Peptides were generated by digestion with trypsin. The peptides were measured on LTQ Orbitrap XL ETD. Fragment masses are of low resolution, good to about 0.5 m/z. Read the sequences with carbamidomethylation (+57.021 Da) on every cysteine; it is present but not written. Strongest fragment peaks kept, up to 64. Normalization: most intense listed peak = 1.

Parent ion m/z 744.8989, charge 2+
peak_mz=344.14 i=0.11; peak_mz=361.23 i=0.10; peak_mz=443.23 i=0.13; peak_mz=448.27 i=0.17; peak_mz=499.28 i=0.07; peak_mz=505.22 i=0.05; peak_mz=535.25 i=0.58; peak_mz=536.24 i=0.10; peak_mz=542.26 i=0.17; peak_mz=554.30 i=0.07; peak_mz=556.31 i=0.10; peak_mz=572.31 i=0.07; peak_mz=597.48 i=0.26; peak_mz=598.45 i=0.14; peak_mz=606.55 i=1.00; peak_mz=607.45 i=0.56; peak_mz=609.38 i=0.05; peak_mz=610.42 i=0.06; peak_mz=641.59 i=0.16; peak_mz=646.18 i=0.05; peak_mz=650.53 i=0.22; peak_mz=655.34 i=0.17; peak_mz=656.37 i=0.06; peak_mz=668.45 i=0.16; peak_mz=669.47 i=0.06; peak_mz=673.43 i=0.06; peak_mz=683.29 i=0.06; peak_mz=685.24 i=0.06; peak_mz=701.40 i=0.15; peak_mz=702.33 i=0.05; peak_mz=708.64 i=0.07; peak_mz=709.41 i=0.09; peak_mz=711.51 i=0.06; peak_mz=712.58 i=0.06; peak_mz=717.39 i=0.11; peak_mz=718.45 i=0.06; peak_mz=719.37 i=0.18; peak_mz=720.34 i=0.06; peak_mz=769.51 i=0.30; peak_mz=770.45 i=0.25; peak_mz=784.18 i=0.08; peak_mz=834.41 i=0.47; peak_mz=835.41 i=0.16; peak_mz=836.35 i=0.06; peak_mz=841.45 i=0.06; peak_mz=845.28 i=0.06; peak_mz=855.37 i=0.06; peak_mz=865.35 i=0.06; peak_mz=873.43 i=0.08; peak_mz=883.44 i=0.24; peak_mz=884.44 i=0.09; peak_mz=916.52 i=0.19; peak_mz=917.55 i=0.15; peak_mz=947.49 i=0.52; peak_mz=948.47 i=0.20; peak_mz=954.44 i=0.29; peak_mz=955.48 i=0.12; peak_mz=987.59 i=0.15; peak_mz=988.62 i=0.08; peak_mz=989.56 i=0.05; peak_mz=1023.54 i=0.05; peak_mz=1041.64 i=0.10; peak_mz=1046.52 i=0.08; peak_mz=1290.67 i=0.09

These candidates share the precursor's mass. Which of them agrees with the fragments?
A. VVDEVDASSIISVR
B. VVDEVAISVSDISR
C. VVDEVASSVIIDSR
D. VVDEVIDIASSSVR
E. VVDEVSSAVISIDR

D. Per candidate, the matched b and y ions number 7 for A, 6 for B, 7 for C, 17 for D and 7 for E.

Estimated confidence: 99%
Assignments:
ion	m/z
y5	535.25
y9	947.49
y8	834.41
b9	954.44
b8	883.44
y9+i	948.47
y7	719.37
y4	448.27
b6	655.34
b5	542.26
y8+i	835.41
y7-H2O	701.40
b4	443.23
b9+i	955.48
y3-NH3	344.14
y5+i	536.24
b10	1041.64
y3	361.23
b8+i	884.44
y12	1290.67
y10	1046.52
a8	855.37
b6+i	656.37
b8-H2O	865.35
y7+i	720.34
b10-H2O	1023.54